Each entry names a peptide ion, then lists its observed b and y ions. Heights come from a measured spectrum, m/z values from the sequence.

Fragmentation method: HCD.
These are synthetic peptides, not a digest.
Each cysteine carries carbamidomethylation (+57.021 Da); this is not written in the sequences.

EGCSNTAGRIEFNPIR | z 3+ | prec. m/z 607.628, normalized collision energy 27
```text
175.12:0.071 = y1
187.07:0.029 = b2
193.13:0.010 = y3^2
323.69:0.008 = y5^2
347.10:0.067 = b3
385.26:0.107 = y3
434.13:0.008 = b4
444.75:0.006 = y7^2
467.20:0.012 = b9^2
499.30:0.088 = y4
522.80:0.052 = y8^2
551.31:0.569 = y9^2
586.83:0.653 = y10^2
588.26:0.005 = b11^2
637.35:0.800 = y11^2
646.37:0.183 = y5
694.38:0.568 = y12^2
737.89:1.000 = y13^2
767.34:0.035 = b14^2
775.41:0.104 = y6
817.91:0.181 = y14^2
846.42:0.132 = y15^2
888.49:0.032 = y7
```

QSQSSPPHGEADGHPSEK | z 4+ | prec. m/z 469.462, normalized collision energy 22
```text
147.11:0.028 = y1
216.10:0.109 = b2
327.66:0.224 = y6^2
420.86:0.050 = y12^3
453.21:1.000 = y13^3
460.24:0.128 = y4
482.22:0.497 = y14^3
511.23:0.397 = y15^3
513.73:0.041 = y10^2
553.92:0.067 = y16^3
582.93:0.040 = y17^3
630.78:0.109 = y12^2
679.31:0.151 = y13^2
766.34:0.081 = y15^2
```

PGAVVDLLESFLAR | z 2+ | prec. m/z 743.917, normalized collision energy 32
```text
155.08:0.283 = b2
175.12:0.185 = y1
226.12:1.000 = b3
246.16:0.044 = y2
325.19:0.742 = b4
424.26:0.147 = b5
506.31:0.074 = y4
539.28:0.178 = b6
593.34:0.249 = y5
652.37:0.056 = b7
722.38:0.308 = y6
835.47:0.372 = y7
948.55:0.471 = y8
1063.58:0.675 = y9
1162.65:0.758 = y10
1261.72:0.162 = y11
1332.75:0.061 = y12
1389.77:0.192 = y13
```

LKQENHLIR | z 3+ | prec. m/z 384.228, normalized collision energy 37
```text
175.12:1.000 = y1
269.68:0.180 = y4^2
288.20:0.433 = y2
326.70:0.031 = y5^2
401.29:0.552 = y3
538.35:0.229 = y4
652.39:0.217 = y5
781.43:0.173 = y6
909.49:0.101 = y7
```

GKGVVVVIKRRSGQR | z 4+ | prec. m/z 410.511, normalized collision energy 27
```text
175.12:0.007 = y1
186.12:0.060 = b2
243.15:0.002 = b3
302.17:0.002 = y5^2
342.21:0.004 = b4
360.20:0.001 = y3
367.23:0.003 = y9^3
400.25:0.014 = y10^3
433.28:0.072 = y11^3
444.27:0.002 = y7^2
447.23:0.002 = y4
466.30:0.048 = y12^3
485.31:1.000 = y13^3
488.98:0.005 = b14^3
500.81:0.002 = y8^2
528.01:0.003 = y14^3
550.34:0.008 = y9^2
599.88:0.008 = y10^2
649.41:0.011 = y11^2
```

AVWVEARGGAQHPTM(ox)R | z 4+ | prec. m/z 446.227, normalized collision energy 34
```text
171.11:0.289 = b2
175.12:0.201 = y1
260.63:0.165 = y4^2
329.16:0.097 = y5^2
357.19:0.042 = b3
399.87:0.067 = y11^3
421.55:0.030 = b12^3
423.20:0.080 = y3
442.88:0.064 = y12^3
456.26:1.000 = b4
475.91:0.180 = y13^3
520.25:0.565 = y4
537.93:0.101 = y14^3
563.78:0.020 = y10^2
599.30:0.088 = y11^2
631.82:0.594 = b12^2
657.31:0.049 = y5
663.82:0.222 = y12^2
713.35:0.256 = y13^2
804.39:0.028 = b15^2
806.39:0.025 = y14^2
```

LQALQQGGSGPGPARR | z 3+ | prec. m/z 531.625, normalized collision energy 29
```text
175.12:0.041 = y1
242.15:0.169 = b2
313.19:0.085 = b3
327.20:0.021 = y6^2
427.73:0.020 = y9^2
456.24:0.079 = y10^2
520.27:0.166 = y11^2
584.30:0.161 = y12^2
640.84:0.191 = y13^2
676.36:1.000 = y14^2
740.39:0.160 = y15^2
```

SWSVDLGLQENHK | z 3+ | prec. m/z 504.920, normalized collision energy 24
```text
147.11:0.011 = y1
274.12:0.239 = b2
284.17:0.010 = y2
328.16:0.005 = y5^2
361.15:0.012 = b3
384.70:0.007 = y6^2
398.21:0.015 = y3
413.21:0.019 = y7^2
469.76:0.065 = y8^2
527.27:0.160 = y9^2
575.25:0.005 = b5
576.80:0.089 = y10^2
620.32:1.000 = y11^2
655.32:0.053 = y5
688.33:0.001 = b6
713.36:0.024 = y12^2
745.35:0.003 = b7
768.40:0.023 = y6
825.42:0.097 = y7
938.51:0.020 = y8
1053.53:0.051 = y9
```

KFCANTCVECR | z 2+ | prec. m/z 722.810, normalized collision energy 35
```text
175.12:0.176 = y1
276.17:0.169 = b2
335.15:0.473 = y2
436.20:0.088 = b3
464.19:0.166 = y3
507.24:0.073 = b4
563.26:0.110 = y4
585.23:0.034 = y9^2
621.28:0.024 = b5
658.76:0.025 = y10^2
722.33:0.100 = b6
723.29:1.000 = y5
824.34:0.310 = y6
882.36:0.017 = b7
938.38:0.448 = y7
981.43:0.023 = b8
1009.42:0.595 = y8
1110.47:0.037 = b9
1169.45:0.843 = y9
1316.52:0.416 = y10
```

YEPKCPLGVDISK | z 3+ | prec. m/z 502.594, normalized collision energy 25
```text
147.11:0.017 = y1
234.14:0.022 = y2
293.11:0.255 = b2
309.68:0.003 = y6^2
339.65:0.004 = b5^2
347.23:0.024 = y3
388.18:0.027 = b6^2
414.74:0.020 = y8^2
444.72:0.025 = b7^2
462.26:0.032 = y4
494.76:0.016 = y9^2
558.81:0.022 = y10^2
561.32:0.016 = y5
607.33:1.000 = y11^2
618.35:0.194 = y6
671.86:0.022 = y12^2
678.29:0.025 = b5
731.43:0.011 = y7
828.48:0.076 = y8
988.51:0.068 = y9
```

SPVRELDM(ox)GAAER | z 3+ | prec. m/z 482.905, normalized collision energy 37
```text
175.12:0.706 = y1
185.09:0.160 = b2
223.62:0.023 = y4^2
285.16:0.018 = b5^2
304.16:0.155 = y2
341.70:0.020 = b6^2
375.20:0.691 = y3
399.21:0.088 = b7^2
440.26:0.091 = b4
446.24:0.369 = y4
472.73:0.024 = b8^2
503.26:1.000 = y5
569.30:0.160 = b5
582.28:0.060 = y10^2
631.81:0.165 = y11^2
650.29:0.074 = y6
680.34:0.030 = y12^2
682.39:0.105 = b6
765.32:0.032 = y7
797.42:0.488 = b7
878.40:0.016 = y8
944.45:0.018 = b8
1001.47:0.024 = b9
```